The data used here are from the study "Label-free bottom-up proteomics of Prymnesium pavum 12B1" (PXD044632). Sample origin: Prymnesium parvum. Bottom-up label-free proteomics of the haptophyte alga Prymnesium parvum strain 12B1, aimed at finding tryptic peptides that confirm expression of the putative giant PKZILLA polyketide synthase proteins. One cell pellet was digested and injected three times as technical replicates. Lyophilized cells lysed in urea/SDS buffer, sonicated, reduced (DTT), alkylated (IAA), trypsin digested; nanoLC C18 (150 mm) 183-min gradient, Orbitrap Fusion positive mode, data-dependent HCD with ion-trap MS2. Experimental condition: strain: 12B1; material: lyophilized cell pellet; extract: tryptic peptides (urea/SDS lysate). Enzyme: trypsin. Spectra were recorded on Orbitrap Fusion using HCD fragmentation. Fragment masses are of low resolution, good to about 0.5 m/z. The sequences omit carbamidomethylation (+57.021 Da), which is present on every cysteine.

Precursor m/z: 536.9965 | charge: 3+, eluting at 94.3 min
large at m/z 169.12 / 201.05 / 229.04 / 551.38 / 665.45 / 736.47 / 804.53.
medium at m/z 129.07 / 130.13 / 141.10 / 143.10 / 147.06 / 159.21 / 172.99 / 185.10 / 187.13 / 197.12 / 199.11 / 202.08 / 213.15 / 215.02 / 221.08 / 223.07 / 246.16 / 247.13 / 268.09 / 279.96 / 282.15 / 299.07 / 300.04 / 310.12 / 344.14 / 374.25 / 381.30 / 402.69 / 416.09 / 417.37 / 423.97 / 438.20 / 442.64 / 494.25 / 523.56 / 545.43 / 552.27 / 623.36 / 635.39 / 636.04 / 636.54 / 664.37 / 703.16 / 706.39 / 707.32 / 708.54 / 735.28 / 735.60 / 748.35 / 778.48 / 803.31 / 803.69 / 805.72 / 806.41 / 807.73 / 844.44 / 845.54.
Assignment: RPPSLLAAPAVLLYK
Assignment confidence: firm
Calculated mass: 1607.9763 Da; Error: -5.4 ppm; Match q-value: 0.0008; Taxon: Prymnesium parvum; Neutral mass: 1607.968 Da
Annotated peaks: {"147.06": "y(1)+", "310.12": "y(2)+", "635.39": "y(5)+", "706.39": "y(6)+", "551.38": "b(5)+", "664.37": "b(6)+", "735.60": "b(7)+", "806.41": "b(8)+", "130.13": "y(1)-NH3+", "129.07": "a(1)+ or y(1)-H2O+", "438.20": "b(4)+ or y(8)++", "552.27": "b(5)+ isotope"}